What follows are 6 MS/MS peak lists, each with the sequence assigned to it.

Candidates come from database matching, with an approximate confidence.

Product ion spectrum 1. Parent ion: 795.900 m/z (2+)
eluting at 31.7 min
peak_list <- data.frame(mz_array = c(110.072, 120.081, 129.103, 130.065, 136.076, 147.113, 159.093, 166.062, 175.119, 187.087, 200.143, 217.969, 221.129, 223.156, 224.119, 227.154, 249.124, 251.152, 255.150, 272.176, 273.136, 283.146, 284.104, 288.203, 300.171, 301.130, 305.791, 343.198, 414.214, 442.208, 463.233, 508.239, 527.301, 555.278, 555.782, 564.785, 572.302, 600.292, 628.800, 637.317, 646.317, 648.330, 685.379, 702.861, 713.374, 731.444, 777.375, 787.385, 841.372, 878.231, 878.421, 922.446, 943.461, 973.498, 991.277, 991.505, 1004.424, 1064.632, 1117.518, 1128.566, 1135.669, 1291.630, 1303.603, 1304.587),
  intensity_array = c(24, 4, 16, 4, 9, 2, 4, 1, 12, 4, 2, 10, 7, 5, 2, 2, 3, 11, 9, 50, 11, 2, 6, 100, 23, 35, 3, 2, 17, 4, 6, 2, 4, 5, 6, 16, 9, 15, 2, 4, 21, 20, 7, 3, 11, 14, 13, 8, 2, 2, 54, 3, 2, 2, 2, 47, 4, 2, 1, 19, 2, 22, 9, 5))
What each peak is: y(1) 175.119, y(2) 288.203, y(6) 648.330, y(7) 777.375, y(8) 878.421, y(9) 991.505, y(10) 1128.566, y(10)^2 564.785, y(11) 1291.630, y(11)^2 646.317, y(12)^2 702.861, b(2) 300.171, b(3) 463.233, b(4) 600.292, b(5) 713.374, b(7) 943.461, b(11) 1303.603, y(9)-H2O 973.498, y(10)-H2O^2 555.782, y(11)-H2O^2 637.317, a(2) 272.176, a(4) 572.302, a(5) 685.379, p-NH3^2 787.385, int HL-CO 223.156, int HL 251.152, int YH-CO 273.136, int YH 301.130, int IYH 414.214, int IYHL 527.301, imm. H 110.072, imm. Y 136.076, imm. W 159.093
Candidate: WIYHLTEGSTDLR - confident
Protein's organism: Homo sapiens
Neutral mass: 1589.785 Da

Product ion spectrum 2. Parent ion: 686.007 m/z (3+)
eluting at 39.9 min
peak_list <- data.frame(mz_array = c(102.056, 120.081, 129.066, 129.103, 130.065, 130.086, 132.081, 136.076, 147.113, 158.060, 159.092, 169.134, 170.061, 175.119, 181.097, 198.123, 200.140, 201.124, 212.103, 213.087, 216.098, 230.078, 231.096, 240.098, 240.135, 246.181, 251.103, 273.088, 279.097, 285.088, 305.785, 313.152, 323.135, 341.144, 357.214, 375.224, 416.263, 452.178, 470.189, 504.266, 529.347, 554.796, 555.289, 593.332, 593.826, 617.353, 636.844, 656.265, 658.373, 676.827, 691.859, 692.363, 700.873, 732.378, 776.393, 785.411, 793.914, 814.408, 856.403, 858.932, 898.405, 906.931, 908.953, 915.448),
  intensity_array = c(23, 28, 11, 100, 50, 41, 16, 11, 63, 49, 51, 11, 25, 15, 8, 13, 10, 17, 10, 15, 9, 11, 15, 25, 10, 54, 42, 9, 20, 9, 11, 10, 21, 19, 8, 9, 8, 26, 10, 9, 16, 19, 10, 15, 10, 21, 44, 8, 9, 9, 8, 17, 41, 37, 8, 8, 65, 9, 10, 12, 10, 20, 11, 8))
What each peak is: y(1) 175.119, y(4) 416.263, y(5) 529.347, y(10)^2 593.332, y(11)^2 636.844, y(12)^2 700.873, y(13)^2 793.914, y(15)^2 908.953, b(2) 240.098, b(3) 341.144, b(4) 470.189, b(5) 656.265, b(14)^2 856.403, y(12)-NH3^2 692.363, b(3)-H2O 323.135, b(4)-H2O 452.178, a(2) 212.103, a(3) 313.152, imm. E 102.056, imm. W 159.092
Candidate: (pyro)-QQTEWQSGQRWELALGR - confident
Protein's organism: Homo sapiens
Neutral mass: 2054.999 Da

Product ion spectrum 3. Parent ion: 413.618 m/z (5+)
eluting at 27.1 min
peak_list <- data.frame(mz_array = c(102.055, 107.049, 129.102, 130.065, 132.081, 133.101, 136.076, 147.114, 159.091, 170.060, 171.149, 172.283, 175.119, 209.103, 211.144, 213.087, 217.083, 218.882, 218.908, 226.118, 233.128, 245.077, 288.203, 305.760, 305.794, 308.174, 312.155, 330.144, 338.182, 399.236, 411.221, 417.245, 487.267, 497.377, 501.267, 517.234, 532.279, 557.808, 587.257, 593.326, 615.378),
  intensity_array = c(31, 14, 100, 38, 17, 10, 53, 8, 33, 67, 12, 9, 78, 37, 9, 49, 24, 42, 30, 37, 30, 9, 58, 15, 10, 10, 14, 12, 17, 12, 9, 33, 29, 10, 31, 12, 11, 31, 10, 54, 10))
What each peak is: y(1) 175.119, y(2) 288.203, y(3) 417.245, y(4) 532.279, b(2) 209.103, b(3) 308.174, b(9)^2 501.267, b(10)^2 557.808, b(11)^2 593.326, y(3)-H2O 399.236, imm. E 102.055, imm. Y 136.076
Candidate: AHVDALRTHLAPYSDELR - confident
Protein's organism: Homo sapiens
Neutral mass: 2063.054 Da

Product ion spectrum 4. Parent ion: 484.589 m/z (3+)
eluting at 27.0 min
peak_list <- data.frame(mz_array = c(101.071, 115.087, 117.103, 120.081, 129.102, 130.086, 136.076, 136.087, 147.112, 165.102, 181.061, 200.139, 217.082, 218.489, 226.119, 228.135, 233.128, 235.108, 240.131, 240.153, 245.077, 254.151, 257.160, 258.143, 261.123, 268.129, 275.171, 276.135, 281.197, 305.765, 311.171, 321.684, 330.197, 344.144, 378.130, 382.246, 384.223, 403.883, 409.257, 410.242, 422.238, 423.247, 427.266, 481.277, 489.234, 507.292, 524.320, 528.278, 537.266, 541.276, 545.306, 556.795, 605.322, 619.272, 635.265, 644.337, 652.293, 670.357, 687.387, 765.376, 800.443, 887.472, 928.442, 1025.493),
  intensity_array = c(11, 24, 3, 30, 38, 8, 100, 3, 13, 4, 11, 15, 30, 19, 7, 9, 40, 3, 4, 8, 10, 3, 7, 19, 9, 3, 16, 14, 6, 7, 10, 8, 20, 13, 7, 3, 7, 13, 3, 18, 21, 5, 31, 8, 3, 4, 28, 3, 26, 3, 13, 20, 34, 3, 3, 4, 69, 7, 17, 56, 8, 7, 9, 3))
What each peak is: y(1) 147.112, y(2) 275.171, y(3) 422.238, y(4) 537.266, y(5) 652.293, y(6) 765.376, y(7) 928.442, y(8) 1025.493, b(2) 200.139, b(4) 427.266, b(5) 524.320, b(6) 687.387, y(1)-H2O 129.102, y(1)-NH3 130.086, y(2)-H2O 257.160, y(2)-NH3 258.143, y(5)-NH3 635.265, b(3)-H2O 281.197, b(4)-H2O 409.257, b(4)-NH3 410.242, b(5)-NH3 507.292, b(5)-NH3^2 254.151, b(6)-NH3 670.357, int QP 226.119, int VQ 228.135, int PY-CO 233.128, int PY 261.123, int FQ 276.135, int LDD 344.144, int DDF 378.130, int PYLD 489.234, imm. Q 101.071, imm. F 120.081, imm. Y 136.076
Candidate: AKVQPYLDDFQK - confident
Protein's organism: Homo sapiens
Neutral mass: 1450.745 Da

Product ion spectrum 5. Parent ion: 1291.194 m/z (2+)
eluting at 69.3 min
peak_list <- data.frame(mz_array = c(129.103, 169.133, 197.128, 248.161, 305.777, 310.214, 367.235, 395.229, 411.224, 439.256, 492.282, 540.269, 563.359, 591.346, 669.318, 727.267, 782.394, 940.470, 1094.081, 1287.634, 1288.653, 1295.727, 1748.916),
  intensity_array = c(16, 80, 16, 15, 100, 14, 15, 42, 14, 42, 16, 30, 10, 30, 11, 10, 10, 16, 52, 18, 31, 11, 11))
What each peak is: y(2) 248.161, y(3) 411.224, y(4) 540.269, y(5) 669.318, y(6) 782.394, y(8) 940.470, y(11) 1287.634, y(15) 1748.916, y(19)^2 1094.081, b(4) 395.229, b(5) 492.282, b(6) 591.346, y(1)-H2O 129.103, a(4) 367.235, a(6) 563.359, int PV-CO 169.133, int PV 197.128, int LPV 310.214, int PVLE 439.256
Candidate: (pyro)-QGLLPVLESFKVSFLSALEEYTK - confident
Protein's organism: Homo sapiens
Neutral mass: 2580.373 Da

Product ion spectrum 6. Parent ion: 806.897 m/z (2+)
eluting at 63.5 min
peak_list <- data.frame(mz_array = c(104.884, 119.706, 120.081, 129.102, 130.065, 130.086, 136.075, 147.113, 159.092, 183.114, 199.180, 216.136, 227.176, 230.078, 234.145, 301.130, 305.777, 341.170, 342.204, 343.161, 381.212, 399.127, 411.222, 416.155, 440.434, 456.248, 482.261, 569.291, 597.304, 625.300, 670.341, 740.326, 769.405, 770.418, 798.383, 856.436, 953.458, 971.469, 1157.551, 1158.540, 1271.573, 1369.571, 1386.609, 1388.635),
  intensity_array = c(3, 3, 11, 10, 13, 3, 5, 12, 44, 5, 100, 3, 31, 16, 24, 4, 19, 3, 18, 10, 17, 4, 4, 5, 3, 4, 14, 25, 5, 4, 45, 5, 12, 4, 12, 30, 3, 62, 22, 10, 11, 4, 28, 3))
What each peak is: y(1) 147.113, y(2) 234.145, y(3) 381.212, y(4) 482.261, y(5) 569.291, y(6) 670.341, y(7) 769.405, y(8) 856.436, y(9) 971.469, y(10) 1157.551, y(11) 1271.573, y(12) 1386.609, b(2) 227.176, b(3) 342.204, b(4) 456.248, y(1)-H2O 129.102, y(1)-NH3 130.086, y(2)-H2O 216.136, y(9)-H2O 953.458, y(12)-NH3 1369.571, b(5)-NH3 625.300, b(6)-NH3 740.326, a(2) 199.180, p-NH3^2 798.383, int DN 230.078, int NW 301.130, int LDN 343.161, int DNW 416.155, imm. F 120.081, imm. W 159.092
Candidate: LLDNWDSVTSTFSK - confident
Protein's organism: Homo sapiens
Neutral mass: 1611.779 Da

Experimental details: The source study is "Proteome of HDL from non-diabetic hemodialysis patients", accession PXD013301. The biological source of the sample is Homo sapiens. Digestion of the proteins employed trypsin. The mass spectrometer used for acquisition was Q Exactive.